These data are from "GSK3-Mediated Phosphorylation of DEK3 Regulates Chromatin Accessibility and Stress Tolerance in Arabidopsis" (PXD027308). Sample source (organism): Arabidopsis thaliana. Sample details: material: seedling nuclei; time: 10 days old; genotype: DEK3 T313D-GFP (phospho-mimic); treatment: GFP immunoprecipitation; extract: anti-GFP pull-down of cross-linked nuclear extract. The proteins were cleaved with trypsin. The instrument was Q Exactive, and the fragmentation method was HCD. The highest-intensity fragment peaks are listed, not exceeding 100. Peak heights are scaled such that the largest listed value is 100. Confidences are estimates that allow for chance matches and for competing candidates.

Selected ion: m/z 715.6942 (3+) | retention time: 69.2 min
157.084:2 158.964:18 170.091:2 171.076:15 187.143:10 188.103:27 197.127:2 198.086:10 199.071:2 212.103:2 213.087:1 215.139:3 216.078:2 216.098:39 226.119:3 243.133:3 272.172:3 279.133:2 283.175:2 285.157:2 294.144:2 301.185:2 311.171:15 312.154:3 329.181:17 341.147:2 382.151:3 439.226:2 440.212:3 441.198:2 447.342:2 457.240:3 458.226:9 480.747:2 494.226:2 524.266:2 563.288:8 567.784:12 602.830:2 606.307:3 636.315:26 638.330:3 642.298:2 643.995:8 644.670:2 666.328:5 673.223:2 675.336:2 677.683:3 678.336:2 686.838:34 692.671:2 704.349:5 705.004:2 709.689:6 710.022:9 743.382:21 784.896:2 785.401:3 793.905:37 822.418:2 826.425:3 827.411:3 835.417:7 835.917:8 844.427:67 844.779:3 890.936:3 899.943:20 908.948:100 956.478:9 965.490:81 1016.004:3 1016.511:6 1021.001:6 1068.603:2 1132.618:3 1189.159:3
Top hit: NTLETTLTHSSGPASYGRPR
Estimated confidence: 99%
Formula: C90H145N29O32; Precursor mass error: -0.1 ppm; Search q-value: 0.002; Precursor neutral mass: 2144.061 Da; Specificity: one end was not made by the enzyme
Fragment matches: 908.948 y17(2+) | 965.490 y18(2+) | 844.427 y16(2+) | 216.098 b2 | 793.905 y15(2+) | 686.838 y13(2+) | 188.103 a2 | 636.315 y12(2+) | 743.382 y14(2+) | 899.943 y17-H2O(2+) | 329.181 b3 | 311.171 b3-H2O | 567.784 y11(2+) | 187.143 int. TL-CO | 198.086 b2-H2O | 710.022 precursor-NH3(3+) | 458.226 b4 | 956.478 y18-H2O(2+) | 835.917 y16-NH3(2+) | 643.995 y18(3+) | 835.417 y16-H2O(2+) | 709.689 precursor-H2O(3+) | 215.139 int. TL | 243.133 int. LE | 312.154 b3-NH3 | 272.172 y2 | 677.683 y19(3+) | 440.212 b4-H2O | 785.401 y15-H2O(2+) iso1 | 226.119 int. GPA | 524.266 y10(2+) | 197.127 int. TL-H2O | 784.896 y15-H2O(2+) | 439.226 int. LTHS | 301.185 a3 | 441.198 b4-NH3 | 199.071 b2-NH3